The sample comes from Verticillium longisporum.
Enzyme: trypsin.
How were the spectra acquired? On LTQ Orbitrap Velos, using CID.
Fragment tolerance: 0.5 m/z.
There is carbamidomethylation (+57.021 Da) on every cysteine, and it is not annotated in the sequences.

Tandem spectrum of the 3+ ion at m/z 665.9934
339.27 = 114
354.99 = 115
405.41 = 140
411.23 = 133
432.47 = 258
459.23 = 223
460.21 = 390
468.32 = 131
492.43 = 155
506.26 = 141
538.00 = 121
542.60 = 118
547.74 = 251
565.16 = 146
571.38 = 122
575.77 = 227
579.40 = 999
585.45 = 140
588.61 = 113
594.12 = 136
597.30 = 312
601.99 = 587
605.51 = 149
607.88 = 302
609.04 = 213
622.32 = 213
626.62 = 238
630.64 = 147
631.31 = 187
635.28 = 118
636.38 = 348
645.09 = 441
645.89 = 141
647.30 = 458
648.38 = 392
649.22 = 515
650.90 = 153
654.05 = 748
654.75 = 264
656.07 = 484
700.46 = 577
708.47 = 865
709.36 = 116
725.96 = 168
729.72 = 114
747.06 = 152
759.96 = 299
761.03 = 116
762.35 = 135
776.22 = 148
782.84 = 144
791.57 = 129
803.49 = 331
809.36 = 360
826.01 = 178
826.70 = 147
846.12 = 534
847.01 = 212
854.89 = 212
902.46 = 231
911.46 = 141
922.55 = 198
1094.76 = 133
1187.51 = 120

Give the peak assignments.
579.40 y4
708.47 y5
700.46 b14-H2O++
645.09 b13++
460.21 b5
809.36 y6
803.49 b8
597.30 y10++
547.74 y9++
854.89 y15++
922.55 y7
826.70 y14++
782.84 b15++
911.46 y16++ or b17++
405.41 y6++
585.45 b12-H2O++
538.00 b11++
1187.51 b12
354.99 y5++

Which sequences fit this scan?
SSLGDPVFVDGLTEFQER (prob. 99%)

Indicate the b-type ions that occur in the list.
b5, b8, b11, b12, b13 and b15.

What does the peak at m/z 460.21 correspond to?
The signal at m/z 460.21 is annotated b5: the first 5 residues (SSLGD), charge 1+.

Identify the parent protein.
Glutathione hydrolase (HYQ45_016840, A0A8I2Z3Q3), residues 316 to 333; number of other genes with the same peptide: 5.

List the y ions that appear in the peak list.
y4, y5, y6, y7, y9, y10, y14 and y15.